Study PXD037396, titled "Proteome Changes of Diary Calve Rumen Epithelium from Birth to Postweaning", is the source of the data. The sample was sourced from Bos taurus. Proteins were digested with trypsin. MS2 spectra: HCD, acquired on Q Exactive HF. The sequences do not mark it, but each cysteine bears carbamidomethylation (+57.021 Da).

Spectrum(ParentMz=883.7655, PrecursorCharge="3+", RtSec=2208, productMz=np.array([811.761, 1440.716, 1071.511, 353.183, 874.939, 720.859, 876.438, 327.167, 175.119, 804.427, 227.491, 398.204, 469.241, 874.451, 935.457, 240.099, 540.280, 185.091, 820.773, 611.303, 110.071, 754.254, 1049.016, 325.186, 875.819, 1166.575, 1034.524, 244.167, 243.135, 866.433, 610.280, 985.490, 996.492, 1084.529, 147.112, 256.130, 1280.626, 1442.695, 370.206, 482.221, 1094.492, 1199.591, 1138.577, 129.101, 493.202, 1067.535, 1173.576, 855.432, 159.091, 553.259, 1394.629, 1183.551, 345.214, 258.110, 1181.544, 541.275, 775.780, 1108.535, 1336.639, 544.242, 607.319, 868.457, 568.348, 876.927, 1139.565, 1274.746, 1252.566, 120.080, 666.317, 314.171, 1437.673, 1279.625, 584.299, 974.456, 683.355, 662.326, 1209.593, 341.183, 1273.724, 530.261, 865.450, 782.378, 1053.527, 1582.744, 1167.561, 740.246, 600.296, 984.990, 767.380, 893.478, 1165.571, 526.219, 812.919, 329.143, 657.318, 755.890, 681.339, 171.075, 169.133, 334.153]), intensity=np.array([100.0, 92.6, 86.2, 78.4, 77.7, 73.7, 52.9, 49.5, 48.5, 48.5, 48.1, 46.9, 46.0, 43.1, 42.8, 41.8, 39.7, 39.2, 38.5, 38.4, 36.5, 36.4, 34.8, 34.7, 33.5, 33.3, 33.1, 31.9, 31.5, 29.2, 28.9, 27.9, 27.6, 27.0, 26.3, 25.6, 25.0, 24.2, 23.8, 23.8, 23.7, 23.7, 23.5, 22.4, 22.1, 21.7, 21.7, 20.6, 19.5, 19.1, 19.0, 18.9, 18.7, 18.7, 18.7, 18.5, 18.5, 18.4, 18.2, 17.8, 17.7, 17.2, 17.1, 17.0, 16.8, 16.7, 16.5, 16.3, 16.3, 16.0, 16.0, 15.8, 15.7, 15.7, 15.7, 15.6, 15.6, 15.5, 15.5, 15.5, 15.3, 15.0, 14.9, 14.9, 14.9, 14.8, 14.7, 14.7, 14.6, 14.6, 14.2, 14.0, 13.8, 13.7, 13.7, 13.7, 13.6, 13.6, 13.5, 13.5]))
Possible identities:
  [Gln->pyro-Glu]-QQLEAGASQEALPGSKPGPGAEETWK	0.99
Elemental formula: C115H177N31O41 | Calculated mass: 2648.2718 Da | Matched intensity: 32% | Backbone bonds with an ion: 13 of 25 | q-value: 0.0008 | Source protein: Periplakin (PPL, F1N2K8) | Residues: 981-1006 | Precursor neutral mass: 2648.275 Da
Annotated peaks:
y1-H2O 129.101
y1 147.112
Imm-W 159.091
b2 240.099
internal EAG 258.110
internal LEA 314.171
a3 325.186
internal QEA 329.143
b3 353.183
internal PGSK 370.206
b4 482.221
b5 553.259
y11²⁺ 600.296
b6 610.280
y14²⁺ 720.859
y16²⁺ 812.919
b20-NH3²⁺ 935.457
y9 974.456
y19²⁺ 984.990
y19²⁺+i 985.490
y21²⁺ 1049.016
y10 1071.511
y22²⁺ 1084.529
b23²⁺ 1108.535
y11 1199.591
b12 1209.593
y14 1440.716